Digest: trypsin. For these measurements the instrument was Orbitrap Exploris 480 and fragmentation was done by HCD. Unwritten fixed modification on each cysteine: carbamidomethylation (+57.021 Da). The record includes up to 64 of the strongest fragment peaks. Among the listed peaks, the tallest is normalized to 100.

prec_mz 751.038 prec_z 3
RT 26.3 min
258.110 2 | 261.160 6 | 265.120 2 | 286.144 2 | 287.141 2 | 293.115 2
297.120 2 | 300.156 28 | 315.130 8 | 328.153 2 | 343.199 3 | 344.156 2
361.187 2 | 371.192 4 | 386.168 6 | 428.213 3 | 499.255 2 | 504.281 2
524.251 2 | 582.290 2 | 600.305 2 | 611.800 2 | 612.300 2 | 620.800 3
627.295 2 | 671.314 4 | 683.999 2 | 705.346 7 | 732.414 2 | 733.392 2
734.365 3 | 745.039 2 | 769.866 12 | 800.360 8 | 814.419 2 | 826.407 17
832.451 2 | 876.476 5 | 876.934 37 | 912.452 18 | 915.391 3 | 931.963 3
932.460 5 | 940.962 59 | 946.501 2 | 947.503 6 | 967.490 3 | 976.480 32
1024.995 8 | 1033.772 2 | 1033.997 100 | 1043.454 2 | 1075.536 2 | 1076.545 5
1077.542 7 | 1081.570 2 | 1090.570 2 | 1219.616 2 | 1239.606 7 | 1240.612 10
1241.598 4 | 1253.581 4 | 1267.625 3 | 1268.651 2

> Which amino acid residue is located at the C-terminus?
R = arginine.

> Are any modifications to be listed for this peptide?
None.

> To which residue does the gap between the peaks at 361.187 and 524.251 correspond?
The gap is 163.064, which matches tyrosine (Y), residue mass 163.063.

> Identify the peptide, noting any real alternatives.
{"AIDAGATLERPIQDEFYGER": 0.99}

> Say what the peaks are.
y18++: 1033.997
y16++: 940.962
y14++: 876.934
y17++: 976.480
b3: 300.156
y15++: 912.452
y13++: 826.407
y12++: 769.866
internal DAGA: 315.130
y6: 800.360
y18-H2O++: 1024.995
y11++: 705.346
y16-NH3++: 932.460
b4: 371.192
y10: 1253.581
y5: 671.314
y16-H2O++: 931.963
y17-H2O++: 967.490
y7: 915.391
a4: 343.199
b5: 428.213
b6: 499.255
y8: 1043.454
b7: 600.305
y4: 524.251
y3-NH3: 344.156
y3: 361.187
y10++: 627.295
b7-H2O: 582.290
precursor-H2O+++: 745.039
Apparently also in the isolation window: FLYENTNLESIR [z=2] - b2 261.160, y4 504.281, y7 832.451, y8 946.501, y9 1075.536